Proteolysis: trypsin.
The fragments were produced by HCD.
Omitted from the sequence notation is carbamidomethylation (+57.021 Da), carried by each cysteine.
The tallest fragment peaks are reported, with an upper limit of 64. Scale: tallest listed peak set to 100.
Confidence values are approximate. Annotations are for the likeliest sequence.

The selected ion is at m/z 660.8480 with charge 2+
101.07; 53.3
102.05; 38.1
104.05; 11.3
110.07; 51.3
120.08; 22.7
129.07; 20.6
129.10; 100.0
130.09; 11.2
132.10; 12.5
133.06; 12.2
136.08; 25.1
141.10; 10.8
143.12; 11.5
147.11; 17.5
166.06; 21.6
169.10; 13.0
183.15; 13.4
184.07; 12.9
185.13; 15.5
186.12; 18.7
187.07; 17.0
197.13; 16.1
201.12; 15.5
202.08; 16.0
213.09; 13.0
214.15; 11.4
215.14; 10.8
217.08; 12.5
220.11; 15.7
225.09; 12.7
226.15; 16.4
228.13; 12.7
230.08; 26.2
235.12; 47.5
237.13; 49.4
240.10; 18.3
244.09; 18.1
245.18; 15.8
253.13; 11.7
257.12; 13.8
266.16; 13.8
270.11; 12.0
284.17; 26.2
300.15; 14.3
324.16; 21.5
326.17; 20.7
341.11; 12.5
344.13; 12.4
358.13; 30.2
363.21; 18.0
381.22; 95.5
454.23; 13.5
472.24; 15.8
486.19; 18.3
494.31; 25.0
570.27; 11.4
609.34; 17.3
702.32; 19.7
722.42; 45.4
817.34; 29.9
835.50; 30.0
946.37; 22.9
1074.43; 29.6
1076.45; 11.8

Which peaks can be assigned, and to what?
147.11 y1 +K, 284.17 y2 +H, 381.22 y3 +P, 494.31 y4 +L, 609.34 y5 +D, 722.42 y6 +L, 835.50 y7 +I, 230.08 b2 +ND, 358.13 b3 +Q, 486.19 b4 +Q, 129.10 y1-H2O, 130.09 y1-NH3, 266.16 y2-H2O, 363.21 y3-H2O, 341.11 b3-NH3, 202.08 a2, 326.17 int. DLP, 101.07 immonium Q, 110.07 immonium H

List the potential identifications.
NDQQILDLPHK
Est. probability: 99%
Close rivals: none in contention

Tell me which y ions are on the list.
y1, y2, y3, y4, y5, y6 and y7.

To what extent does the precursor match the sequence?
Computed m/z 660.8490, giving -1.5 ppm error.

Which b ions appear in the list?
b2, b3 and b4.